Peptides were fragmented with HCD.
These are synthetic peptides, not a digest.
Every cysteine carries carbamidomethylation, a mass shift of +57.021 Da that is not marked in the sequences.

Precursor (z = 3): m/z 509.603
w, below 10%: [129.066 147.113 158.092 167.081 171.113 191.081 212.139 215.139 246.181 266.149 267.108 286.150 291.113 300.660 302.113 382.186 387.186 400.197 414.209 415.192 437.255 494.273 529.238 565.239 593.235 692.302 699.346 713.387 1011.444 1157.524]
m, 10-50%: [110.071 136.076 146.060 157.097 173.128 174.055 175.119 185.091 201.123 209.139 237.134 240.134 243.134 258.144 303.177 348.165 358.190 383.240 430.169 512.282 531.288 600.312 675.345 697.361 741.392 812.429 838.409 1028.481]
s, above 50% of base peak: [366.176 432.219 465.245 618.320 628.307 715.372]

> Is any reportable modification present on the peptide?
No modification to report.

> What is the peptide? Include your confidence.
DLHVYLAPSVEGAR [99%]

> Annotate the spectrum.
110.071 (immonium H), 129.066 (int GA), 136.076 (immonium Y), 157.097 (int PS-CO), 158.092 (y1-NH3), 167.081 (int PS-H2O), 175.119 (y1), 185.091 (int PS), 201.123 (a2), 209.139 (int HV-CO), 237.134 (int HV), 266.149 (y5++), 286.150 (y3-NH3), 300.660 (y6-H2O++), 303.177 (y3), 348.165 (b3-H2O), 358.190 (y7++), 366.176 (b3), 400.197 (int HVY), 414.209 (y4-H2O), 415.192 (y4-NH3), 432.219 (y4), 465.245 (b4), 531.288 (y5), 600.312 (y6-H2O), 618.320 (y6), 628.307 (b5), 697.361 (y7-H2O), 715.372 (y7), 741.392 (b6), 812.429 (b7)